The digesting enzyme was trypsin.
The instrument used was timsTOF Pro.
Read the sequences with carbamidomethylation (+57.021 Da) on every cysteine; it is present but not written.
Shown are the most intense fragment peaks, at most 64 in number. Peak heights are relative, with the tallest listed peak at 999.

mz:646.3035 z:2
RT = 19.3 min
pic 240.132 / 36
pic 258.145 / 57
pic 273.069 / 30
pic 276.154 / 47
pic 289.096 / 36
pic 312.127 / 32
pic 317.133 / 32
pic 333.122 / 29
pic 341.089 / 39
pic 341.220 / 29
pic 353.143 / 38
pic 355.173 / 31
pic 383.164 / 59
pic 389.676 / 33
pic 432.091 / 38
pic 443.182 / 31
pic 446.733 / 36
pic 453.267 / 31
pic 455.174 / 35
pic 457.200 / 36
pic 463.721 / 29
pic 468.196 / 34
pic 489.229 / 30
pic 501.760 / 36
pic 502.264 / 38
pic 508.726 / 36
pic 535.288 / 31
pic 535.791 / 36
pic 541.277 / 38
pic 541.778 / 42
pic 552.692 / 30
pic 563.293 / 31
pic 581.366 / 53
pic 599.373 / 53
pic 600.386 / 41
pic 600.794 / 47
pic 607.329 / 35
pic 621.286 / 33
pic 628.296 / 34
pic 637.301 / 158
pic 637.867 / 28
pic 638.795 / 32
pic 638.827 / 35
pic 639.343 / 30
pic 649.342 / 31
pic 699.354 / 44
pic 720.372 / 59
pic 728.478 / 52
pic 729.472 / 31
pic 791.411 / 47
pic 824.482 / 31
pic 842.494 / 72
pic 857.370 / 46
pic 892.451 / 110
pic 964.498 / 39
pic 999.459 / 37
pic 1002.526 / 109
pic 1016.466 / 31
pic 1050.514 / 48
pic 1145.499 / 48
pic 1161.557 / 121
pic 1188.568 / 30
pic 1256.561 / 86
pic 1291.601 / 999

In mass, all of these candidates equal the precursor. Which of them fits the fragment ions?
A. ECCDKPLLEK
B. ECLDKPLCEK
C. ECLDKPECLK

Option: A; peptide: ECCDKPLLEK.

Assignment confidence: 0.99
Interpreted peaks: 1291.601 = parent | 637.301 = parent-H2O++ | 1002.526 = y8 | 842.494 = y7 | 258.145 = y2-H2O | 599.373 = y5 | 581.366 = y5-H2O | 1145.499 = b9 | 276.154 = y2 | 502.264 = y8++ isotope | 501.760 = y8++ | 508.726 = b8++ | 453.267 = internal PLLE | 1016.466 = b8 | 443.182 = b7-H2O++ | 824.482 = y7-H2O